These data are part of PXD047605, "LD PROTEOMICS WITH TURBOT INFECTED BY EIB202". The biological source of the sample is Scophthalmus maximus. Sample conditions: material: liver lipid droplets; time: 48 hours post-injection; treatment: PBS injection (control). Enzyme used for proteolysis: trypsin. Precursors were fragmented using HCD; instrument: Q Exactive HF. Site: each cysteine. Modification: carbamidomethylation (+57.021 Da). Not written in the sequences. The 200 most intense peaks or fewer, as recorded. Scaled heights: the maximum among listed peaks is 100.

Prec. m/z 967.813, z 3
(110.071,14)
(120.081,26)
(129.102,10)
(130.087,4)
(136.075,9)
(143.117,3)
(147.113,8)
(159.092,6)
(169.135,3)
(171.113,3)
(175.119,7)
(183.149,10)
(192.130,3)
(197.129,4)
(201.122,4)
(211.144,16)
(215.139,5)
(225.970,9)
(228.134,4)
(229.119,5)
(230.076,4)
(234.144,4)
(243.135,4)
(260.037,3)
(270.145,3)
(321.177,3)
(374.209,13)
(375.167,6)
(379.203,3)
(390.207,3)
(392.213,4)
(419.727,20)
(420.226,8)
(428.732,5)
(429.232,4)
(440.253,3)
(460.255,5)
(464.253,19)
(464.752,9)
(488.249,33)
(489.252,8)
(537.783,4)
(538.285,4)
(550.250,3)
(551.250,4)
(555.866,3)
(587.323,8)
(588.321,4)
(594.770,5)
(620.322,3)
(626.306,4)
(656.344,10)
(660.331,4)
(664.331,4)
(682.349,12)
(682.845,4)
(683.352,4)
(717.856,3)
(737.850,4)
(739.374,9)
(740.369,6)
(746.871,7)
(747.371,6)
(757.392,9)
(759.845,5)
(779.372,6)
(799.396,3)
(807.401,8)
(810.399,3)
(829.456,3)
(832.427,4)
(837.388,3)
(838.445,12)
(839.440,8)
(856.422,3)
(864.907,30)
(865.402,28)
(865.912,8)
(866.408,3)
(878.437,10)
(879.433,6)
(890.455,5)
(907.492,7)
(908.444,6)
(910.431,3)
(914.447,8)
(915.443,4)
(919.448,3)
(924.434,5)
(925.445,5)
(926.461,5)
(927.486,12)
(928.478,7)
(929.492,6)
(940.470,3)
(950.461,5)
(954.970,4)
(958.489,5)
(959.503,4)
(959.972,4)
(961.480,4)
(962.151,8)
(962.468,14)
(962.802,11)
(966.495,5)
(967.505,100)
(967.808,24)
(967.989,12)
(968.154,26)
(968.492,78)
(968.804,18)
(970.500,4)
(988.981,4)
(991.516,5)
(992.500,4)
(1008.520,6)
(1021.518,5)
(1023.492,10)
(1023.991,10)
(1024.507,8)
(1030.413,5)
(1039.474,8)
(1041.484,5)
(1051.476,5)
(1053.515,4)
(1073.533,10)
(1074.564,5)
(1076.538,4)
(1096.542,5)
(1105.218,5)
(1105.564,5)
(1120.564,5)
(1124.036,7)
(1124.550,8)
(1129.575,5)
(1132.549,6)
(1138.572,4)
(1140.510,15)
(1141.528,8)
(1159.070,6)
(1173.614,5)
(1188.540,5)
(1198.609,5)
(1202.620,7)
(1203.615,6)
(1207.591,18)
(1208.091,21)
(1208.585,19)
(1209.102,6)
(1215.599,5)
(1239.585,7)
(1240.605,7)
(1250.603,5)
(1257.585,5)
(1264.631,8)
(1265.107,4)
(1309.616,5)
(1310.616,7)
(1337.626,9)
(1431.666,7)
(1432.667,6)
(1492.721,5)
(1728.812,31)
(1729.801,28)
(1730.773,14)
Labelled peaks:
175.12	y1
390.21	y4
550.25	y5
810.40	y7
924.43	y8
1039.47	y9
1140.51	y10
1239.59	y11
1310.62	y12
807.40	b8
908.44	b9
1021.52	b10
1250.60	b12
682.35	b13(2+)
1492.72	b14
746.87	b14(2+)
988.98	y18-NH3(2+)
1124.04	y21-H2O(2+)
890.46	b9-H2O
737.85	b14-H2O(2+)
962.15	prec-NH3(3+)
967.81	prec(3+)
110.07	Imm-H
120.08	Imm-F
682.85	b13(2+) iso1
683.35	b13(2+) iso2
747.37	b14(2+) iso1
925.45	y8 iso1
Hits:
- HALEADGITLDNLEVAVTDNFLCTGGR	probable, 90%
Elemental formula: C123H197N35O44S
Calculated monoisotopic mass: 2900.3974 Da
Explained intensity: 15%
Cleavages seen: 15 of 26
Order taken from the database: H1-I8, D11-N12, F21-L22, T24-G26